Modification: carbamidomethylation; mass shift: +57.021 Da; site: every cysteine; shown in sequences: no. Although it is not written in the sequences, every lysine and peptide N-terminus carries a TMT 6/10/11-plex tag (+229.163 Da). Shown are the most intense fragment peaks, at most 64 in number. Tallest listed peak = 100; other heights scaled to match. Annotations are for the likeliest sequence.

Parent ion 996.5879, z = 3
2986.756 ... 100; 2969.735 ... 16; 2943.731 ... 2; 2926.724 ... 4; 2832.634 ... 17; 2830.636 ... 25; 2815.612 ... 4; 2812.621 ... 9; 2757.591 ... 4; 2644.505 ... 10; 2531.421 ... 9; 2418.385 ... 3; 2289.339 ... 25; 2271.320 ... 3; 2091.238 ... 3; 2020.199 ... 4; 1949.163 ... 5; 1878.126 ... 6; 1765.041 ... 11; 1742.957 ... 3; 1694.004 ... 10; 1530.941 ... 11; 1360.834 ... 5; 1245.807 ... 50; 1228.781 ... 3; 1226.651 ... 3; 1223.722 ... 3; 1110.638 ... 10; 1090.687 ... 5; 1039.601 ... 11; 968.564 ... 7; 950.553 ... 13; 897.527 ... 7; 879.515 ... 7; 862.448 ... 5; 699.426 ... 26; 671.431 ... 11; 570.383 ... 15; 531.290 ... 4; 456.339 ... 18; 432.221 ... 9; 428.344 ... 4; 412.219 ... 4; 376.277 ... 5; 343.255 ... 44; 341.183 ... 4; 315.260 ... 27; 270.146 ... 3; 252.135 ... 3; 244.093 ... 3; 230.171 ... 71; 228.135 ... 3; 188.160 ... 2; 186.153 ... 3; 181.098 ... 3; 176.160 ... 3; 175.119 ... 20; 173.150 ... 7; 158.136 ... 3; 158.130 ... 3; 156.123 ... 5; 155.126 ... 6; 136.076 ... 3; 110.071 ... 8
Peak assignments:
  175.119 y1
  432.221 y4
  531.290 y5
  1245.807 y7
  1360.834 y8
  1530.941 y10
  1694.004 y11
  1765.041 y12
  1878.126 y13
  1949.163 y14
  2020.199 y15
  2091.238 y16
  2289.339 y18
  2418.385 y19
  343.255 b1
  456.339 b2
  570.383 b3
  699.426 b4
  897.527 b6
  968.564 b7
  1039.601 b8
  1110.638 b9
  1223.722 b10
  1742.957 b15
  1228.781 y7-NH3
  2271.320 y18-H2O
  879.515 b6-H2O
  950.553 b7-H2O
  315.260 a1
  428.344 a2
  671.431 a4
  228.135 internal-IN
  244.093 internal-NE
  252.135 internal-PTA-H2O
  270.146 internal-PTA
  341.183 internal-PTAA
  412.219 internal-PTAAA
  136.076 imm. Y
  230.171 whole tag
Ranking:
- IINEPTAAAIAYGLDKKVGAER | 0.99
Modifications: only the fixed ones
Formula: C126[13C]12H230N31[15N]3O38
Error: -0.2 ppm
Intensity explained: 64%
Bond coverage: 16 of 21
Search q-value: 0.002
Protein match: Heat shock cognate 71 kDa protein (HSPA8, P11142)
Residues: 172-193
Organism: Homo sapiens
Measured neutral mass: 2986.742 Da
Residues the ladder does not order: P5-T6, G13-L14, G19-E21

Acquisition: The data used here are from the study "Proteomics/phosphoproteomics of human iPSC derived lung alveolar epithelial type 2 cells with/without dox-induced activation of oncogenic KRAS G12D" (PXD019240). The sample was sourced from Homo sapiens. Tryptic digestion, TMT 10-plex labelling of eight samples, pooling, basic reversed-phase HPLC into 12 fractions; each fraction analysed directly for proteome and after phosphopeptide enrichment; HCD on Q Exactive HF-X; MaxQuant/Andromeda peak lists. The digest was prepared with trypsin. MS used: Q Exactive HF-X. The software merged each recognised isotope cluster into one peak at charge 1.